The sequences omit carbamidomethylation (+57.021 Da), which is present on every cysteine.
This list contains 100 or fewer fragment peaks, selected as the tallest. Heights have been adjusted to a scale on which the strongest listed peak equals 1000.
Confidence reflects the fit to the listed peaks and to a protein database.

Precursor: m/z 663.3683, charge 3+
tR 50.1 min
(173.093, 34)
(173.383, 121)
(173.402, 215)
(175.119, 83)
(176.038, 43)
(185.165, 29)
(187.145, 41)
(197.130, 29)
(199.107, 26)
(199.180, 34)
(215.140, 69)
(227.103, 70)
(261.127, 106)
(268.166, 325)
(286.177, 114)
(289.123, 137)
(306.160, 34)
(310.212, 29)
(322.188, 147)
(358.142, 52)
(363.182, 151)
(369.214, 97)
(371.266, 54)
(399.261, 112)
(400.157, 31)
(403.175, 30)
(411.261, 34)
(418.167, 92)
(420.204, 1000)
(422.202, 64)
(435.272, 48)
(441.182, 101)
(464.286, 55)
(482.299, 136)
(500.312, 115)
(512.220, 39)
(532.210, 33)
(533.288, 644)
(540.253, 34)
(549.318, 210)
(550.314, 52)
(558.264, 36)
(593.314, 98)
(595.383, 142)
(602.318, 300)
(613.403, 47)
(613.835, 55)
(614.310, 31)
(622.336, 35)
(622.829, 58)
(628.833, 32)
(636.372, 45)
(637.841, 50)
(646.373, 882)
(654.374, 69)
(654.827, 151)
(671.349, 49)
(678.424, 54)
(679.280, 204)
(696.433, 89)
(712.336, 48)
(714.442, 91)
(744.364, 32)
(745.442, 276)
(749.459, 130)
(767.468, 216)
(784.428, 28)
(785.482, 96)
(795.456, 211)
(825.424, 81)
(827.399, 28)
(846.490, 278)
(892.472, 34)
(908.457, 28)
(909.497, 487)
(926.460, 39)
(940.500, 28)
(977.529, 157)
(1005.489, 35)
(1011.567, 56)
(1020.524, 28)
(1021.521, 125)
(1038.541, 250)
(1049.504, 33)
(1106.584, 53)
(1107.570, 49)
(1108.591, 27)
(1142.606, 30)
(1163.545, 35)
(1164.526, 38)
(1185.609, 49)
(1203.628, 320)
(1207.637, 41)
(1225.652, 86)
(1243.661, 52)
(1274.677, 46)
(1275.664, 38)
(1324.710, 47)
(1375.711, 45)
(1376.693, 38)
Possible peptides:
- ATLLTLTAPEMTVLLGGMR (0.99)
Precursor mass error: -0.8 ppm
Cleavages seen: 17 of 18
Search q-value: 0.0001
From protein: Catalase-peroxidase (katG, A0A0D8FQQ1)
Protein positions: 606-624
Neutral mass: 1987.083 Da
Interpreted peaks: b2 (173.09) | y1 (175.12) | int TL-CO (187.15) | int TL-H2O (197.13) | int PE-CO (199.11) | int TL (215.14) | int PE (227.10) | b3-H2O (268.17) | b3 (286.18) | y2 (306.16) | int PEM (358.14) | y3 (363.18) | a4 (371.27) | b4 (399.26) | y4-NH3 (403.18) | y4 (420.20) | b5-H2O (482.30) | b5 (500.31) | y5 (533.29) | int PEMTV (558.26) | y11-H2O(2+) (593.31) | b6-H2O (595.38) | y11(2+) (602.32) | b6 (613.40) | y12-H2O(2+) (628.83) | y12(2+) (637.84) | y6 (646.37) | int PEMTVL (671.35) | b7-H2O (696.43) | b7 (714.44) | y7 (745.44) | b8-H2O (767.47) | b8 (785.48) | y8 (846.49) | y9 (977.53) | b10 (1011.57) | y10 (1106.58) | b11 (1142.61) | y11-H2O (1185.61) | y11 (1203.63) | b12-H2O (1225.65) | b12 (1243.66) | y12 (1274.68) | b13-H2O (1324.71) | y13 (1375.71)

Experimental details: The sample material stems from Ferrimicrobium acidiphilum DSM 19497. Sample details: run type: fraction series; strain: DSM 19497; material: cells; fraction: basic reverse phase fraction 06. The peptides come from proteins digested with trypsin. Instrument used: Orbitrap Fusion. Fragmentation used: HCD.